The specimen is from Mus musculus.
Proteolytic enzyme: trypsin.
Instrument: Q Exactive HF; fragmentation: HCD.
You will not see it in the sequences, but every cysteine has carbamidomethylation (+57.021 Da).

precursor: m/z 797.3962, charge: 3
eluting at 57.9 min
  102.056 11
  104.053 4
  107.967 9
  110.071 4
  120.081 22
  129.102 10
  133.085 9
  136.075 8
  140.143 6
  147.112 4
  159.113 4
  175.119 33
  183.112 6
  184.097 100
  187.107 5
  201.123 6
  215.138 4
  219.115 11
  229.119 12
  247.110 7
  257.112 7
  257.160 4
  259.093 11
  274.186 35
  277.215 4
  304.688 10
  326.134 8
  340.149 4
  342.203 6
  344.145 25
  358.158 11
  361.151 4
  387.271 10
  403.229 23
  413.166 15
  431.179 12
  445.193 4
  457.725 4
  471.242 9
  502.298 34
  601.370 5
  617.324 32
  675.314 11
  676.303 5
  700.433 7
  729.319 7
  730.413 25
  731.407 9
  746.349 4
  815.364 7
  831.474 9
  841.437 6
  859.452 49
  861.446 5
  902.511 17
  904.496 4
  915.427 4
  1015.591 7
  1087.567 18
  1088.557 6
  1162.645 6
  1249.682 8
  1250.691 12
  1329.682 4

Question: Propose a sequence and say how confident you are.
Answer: M(+15.99)VNSNLASVEELK(+100.02)EIDVEVR
Certainty: high, 99%

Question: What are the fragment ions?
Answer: 175.12 [y1] | 274.19 [y2] | 403.23 [y3] | 502.30 [y4] | 617.32 [y5] | 730.41 [y6] | 859.45 [y7] | 1087.57 [y8] | 1329.68 [y10] | 247.11 [b2] | 361.15 [b3] | 675.31 [b6] | 746.35 [b7] | 257.16 [y2-NH3] | 841.44 [y7-H2O] | 183.11 [b2-CH4SO] | 729.32 [b7-NH3] | 815.36 [b8-H2O] | 915.43 [b9-NH3] | 219.12 [a2] | 159.11 [int SV-CO] | 187.11 [int SV] | 201.12 [int VE-CO] | 229.12 [int VE] | 259.09 [int EE] | 326.13 [int DVE-H2O] | 340.15 [int K(+100.02)E-H2O] | 342.20 [int LK(+100.02)] | 344.15 [int DVE] | 358.16 [int K(+100.02)E] | 445.19 [int SVEE] | 471.24 [int ELK(+100.02)] | 102.06 [Imm-E] | 104.05 [Imm-M]

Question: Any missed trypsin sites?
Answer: Zero missed sites.

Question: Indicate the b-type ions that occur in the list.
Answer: b2, b3, b6 and b7.

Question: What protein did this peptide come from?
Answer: Pyruvate dehydrogenase E1 component subunit alpha, somatic form, mitochondrial (Pdha1, P35486), residues 324 to 343.

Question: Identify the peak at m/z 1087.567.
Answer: m/z 1087.567 corresponds to y8, i.e. the last 8 residues (KEIDVEVR), charge 1+.